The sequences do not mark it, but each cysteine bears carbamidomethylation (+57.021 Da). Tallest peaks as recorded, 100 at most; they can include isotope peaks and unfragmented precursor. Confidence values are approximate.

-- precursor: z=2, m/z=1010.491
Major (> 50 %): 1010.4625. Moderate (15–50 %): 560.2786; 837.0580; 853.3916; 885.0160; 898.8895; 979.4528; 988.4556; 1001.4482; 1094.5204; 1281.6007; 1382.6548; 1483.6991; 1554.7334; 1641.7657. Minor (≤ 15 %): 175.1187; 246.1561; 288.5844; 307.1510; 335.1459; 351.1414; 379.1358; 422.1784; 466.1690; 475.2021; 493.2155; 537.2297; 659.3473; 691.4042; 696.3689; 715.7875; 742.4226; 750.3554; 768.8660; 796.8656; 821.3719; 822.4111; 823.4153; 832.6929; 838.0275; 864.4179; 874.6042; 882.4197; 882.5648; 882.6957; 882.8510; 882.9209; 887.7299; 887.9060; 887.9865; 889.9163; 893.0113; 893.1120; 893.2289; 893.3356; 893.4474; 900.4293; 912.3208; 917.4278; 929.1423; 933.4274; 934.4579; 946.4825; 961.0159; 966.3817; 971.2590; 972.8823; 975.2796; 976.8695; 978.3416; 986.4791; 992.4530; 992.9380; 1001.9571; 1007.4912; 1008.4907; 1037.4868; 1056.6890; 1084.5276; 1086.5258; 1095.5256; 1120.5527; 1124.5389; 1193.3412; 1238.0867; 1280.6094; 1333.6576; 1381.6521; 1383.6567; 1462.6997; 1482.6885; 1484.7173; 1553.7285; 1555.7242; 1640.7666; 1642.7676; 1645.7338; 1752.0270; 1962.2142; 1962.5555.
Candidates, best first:
* IGYSHENVSVIPNCQFR, probability 0.90
Chemical formula: C88H134N26O27S | Calculated monoisotopic mass: 2018.9632 Da | Intensity explained: 11% | Cleavages seen: 6 of 16 | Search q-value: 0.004 | Species: Homo sapiens | Residues the ladder does not order: I1-H5, N7-V8, S9-V10, P12-F16
Peak identities:
  175.1187 y1
  821.3719 y6
  934.4579 y7
  1120.5527 y9
  1333.6576 y11
  1462.6997 y12
  900.4293 b8
  1086.5258 b10
  917.4278 y7-NH3
  882.4197 b8-H2O
  1553.7285 b14-NH3
  1554.7334 b14-NH3 isotope
  1555.7242 b14-NH3 2nd isotope

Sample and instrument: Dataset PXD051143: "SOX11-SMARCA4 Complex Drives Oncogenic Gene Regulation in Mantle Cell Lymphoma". Sample from Homo sapiens. Conditions of this sample: strain: JVM2; material: nuclear protein extract; genotype: BioID2-SOX11 fusion; treatment: doxycycline 0.1 ug/mL and biotin 50 uM; time: 24 h; extract: streptavidin pull-down of biotinylated proteins. Protein digestion was performed with trypsin. Precursors were fragmented using HCD; instrument: Orbitrap Fusion Lumos.